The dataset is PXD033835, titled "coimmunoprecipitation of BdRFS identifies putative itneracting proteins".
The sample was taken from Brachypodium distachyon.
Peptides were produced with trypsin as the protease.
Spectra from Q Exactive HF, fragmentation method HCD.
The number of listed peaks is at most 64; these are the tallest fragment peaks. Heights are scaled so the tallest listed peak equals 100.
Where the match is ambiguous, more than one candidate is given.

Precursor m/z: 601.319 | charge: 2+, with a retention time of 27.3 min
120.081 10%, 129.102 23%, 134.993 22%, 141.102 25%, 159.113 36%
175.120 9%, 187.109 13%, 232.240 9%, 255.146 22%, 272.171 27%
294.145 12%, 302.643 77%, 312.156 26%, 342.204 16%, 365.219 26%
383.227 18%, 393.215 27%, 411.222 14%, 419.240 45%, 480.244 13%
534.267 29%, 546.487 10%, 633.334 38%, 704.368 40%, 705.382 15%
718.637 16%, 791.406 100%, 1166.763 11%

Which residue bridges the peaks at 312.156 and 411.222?
The separation is 99.066, consistent with valine (V) at residue mass 99.068.

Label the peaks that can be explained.
175.120 [y1], 272.171 [y2], 419.240 [y3], 534.267 [y4], 633.334 [y5], 704.368 [y6], 791.406 [y7], 312.156 [b3], 411.222 [b4], 255.146 [y2-NH3], 294.145 [b3-H2O], 393.215 [b4-H2O], 480.244 [b5-H2O], 383.227 [a4], 159.113 [internal-SV-CO], 187.109 [internal-SV], 120.081 [imm F]

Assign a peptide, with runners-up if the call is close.
[-17.0265]-QLSVSAVDFPR (prob. 99%)

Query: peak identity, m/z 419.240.
The peak at m/z 419.240 is the ion y3, which here means the last 3 residues (FPR), charge 1+.

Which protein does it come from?
carotenoid 9,10-dioxygenase (BRADI_4g00330v3, A0A2K2CJP5), residues 416 to 426; the same sequence is also encoded elsewhere (other genes: 1).